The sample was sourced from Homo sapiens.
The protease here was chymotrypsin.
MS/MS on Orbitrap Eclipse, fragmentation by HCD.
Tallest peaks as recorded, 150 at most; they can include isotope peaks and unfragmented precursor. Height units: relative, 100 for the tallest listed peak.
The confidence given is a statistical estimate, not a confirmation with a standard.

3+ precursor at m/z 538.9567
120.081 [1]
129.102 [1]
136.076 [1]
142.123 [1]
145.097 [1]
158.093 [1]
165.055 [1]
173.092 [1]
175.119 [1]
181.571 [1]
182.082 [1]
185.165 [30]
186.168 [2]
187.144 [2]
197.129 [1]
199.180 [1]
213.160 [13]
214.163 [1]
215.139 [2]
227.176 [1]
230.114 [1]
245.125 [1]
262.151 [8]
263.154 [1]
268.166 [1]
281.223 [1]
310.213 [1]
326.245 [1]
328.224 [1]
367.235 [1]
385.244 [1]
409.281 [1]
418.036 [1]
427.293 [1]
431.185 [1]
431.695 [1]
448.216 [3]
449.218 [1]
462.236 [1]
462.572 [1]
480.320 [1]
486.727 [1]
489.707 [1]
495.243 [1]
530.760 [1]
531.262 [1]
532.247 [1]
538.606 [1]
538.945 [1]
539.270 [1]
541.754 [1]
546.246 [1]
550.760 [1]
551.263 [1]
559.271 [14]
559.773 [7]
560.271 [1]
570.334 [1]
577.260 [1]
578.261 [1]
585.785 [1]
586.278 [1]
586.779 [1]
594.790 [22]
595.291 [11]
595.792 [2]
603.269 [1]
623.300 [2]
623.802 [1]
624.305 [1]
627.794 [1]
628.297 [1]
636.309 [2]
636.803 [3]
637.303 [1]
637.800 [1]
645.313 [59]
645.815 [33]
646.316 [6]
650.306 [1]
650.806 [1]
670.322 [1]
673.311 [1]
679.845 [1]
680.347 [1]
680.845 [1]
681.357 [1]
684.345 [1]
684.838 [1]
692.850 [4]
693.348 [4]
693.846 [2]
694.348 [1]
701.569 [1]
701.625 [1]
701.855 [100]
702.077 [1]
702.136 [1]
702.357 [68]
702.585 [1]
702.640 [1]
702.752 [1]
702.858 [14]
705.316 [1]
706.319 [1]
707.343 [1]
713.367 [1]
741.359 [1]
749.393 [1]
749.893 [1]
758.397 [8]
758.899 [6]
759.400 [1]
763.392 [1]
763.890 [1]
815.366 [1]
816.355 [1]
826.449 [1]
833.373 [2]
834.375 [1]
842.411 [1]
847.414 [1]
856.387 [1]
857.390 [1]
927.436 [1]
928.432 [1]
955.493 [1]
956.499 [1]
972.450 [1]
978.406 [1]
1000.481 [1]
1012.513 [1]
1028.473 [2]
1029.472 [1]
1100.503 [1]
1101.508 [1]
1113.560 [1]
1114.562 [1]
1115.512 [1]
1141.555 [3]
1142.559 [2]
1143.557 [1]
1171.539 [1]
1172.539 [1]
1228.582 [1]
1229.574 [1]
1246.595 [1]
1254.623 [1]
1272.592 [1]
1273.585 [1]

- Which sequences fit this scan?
  VIITAGARQQEGESR (0.99)

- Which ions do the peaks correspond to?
  y1 175.119 | y2 262.151 | y4 448.216 | y5 577.260 | y6 705.316 | y7 833.373 | y8++ 495.243 | y9++ 530.760 | y10++ 559.271 | y11++ 594.790 | y12++ 645.313 | y13++ 701.855 | y14++ 758.397 | b2 213.160 | b3 326.245 | b4 427.293 | y1-NH3 158.093 | y2-NH3 245.125 | y4-NH3 431.185 | y7-H2O 815.366 | y7-NH3 816.355 | y8-NH3 972.450 | y8-NH3++ 486.727 | y10-NH3 1100.503 | y10-NH3++ 550.760 | y11-NH3 1171.539 | y11-H2O++ 585.785 | y11-NH3++ 586.278 | y12-NH3 1272.592 | y12-H2O++ 636.309 | y12-NH3++ 636.803 | y13-H2O++ 692.850 | y13-NH3++ 693.348 | y14-H2O++ 749.393 | b4-H2O 409.281 | b5-H2O 480.320 | a2 185.165 | internal TA-CO 145.097 | internal TA 173.092 | internal IT-CO 187.144 | internal IT-H2O 197.129 | internal II-CO 199.180 | internal IT 215.139 | internal II 227.176 | internal TAG 230.114 | internal IIT-H2O 310.213 | internal IIT 328.224 | a2 isotope 186.168 | b2 isotope 214.163 | y2 isotope 263.154 | y4 isotope 449.218 | y9++ isotope 531.262 | y10-NH3++ isotope 551.263 | y10++ isotope 559.773 | y10++ 2nd isotope 560.271 | y5 isotope 578.261 | y11-NH3++ isotope 586.779 | y11++ isotope 595.291 | y11++ 2nd isotope 595.792 | y12-NH3++ isotope 637.303 | y12-NH3++ 2nd isotope 637.800 | y12++ isotope 645.815 | y12++ 2nd isotope 646.316 | y13-NH3++ isotope 693.846 | y13-NH3++ 2nd isotope 694.348 | y13++ isotope 702.357 | y6 isotope 706.319 | y14-H2O++ isotope 749.893 | y14++ isotope 758.899 | y14++ 2nd isotope 759.400 | y7 isotope 834.375 | y10-NH3 isotope 1101.508 | y11-NH3 isotope 1172.539 | y12-NH3 isotope 1273.585

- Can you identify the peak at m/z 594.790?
  The m/z 594.790 peak is y11++, meaning the last 11 residues (AGARQQEGESR), charge 2+.